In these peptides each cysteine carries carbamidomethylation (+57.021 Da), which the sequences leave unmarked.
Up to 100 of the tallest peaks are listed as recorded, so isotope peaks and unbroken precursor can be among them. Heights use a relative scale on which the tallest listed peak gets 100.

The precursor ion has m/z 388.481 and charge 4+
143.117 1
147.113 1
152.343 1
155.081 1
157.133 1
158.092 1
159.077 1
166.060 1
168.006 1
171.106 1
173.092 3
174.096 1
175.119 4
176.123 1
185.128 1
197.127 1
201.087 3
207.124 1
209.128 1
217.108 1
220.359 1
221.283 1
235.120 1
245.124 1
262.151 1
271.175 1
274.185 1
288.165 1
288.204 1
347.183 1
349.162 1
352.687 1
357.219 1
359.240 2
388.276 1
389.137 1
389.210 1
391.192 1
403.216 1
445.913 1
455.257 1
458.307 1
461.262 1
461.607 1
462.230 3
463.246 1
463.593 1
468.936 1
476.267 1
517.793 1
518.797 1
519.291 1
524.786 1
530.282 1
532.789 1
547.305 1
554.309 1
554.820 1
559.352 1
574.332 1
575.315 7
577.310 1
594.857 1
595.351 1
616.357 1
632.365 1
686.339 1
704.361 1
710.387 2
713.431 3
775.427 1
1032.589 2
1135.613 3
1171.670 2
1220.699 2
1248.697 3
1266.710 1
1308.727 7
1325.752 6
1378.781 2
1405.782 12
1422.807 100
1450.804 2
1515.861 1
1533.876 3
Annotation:
1422.807: y(12)+
1405.782: y(12)-NH3+
1308.727: y(11)-NH3+
1325.752: y(11)+
175.119: y(1)+
713.431: y(7)+
710.387: internal PHRYR
359.240: y(3)+
1171.670: y(10)-NH3+
1032.589: y(9)+
235.120: internal PH
155.081: internal PG
158.092: y(1)-NH3+
288.204: y(2)+
594.857: y(10)++
157.133: internal AL-CO
357.219: y(7)++
458.307: y(4)+
185.128: internal AL
547.305: b(9)++
207.124: internal PH-CO
559.352: y(5)+
209.128: b(2)-NH3+
176.123: y(1)+ isotope
271.175: y(2)-NH3+
159.077: internal GT
Candidate: KPHRYRPGTVALR - very high, 99%
PTMs: none
Backbone bonds with an ion: 10 of 12
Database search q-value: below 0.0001

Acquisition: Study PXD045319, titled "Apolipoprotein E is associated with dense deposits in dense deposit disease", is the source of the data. Sample from Homo sapiens. Sample conditions: material: laser-microdissected glomeruli (FFPE kidney biopsy); clinical group: C3 glomerulonephritis. Digest: trypsin.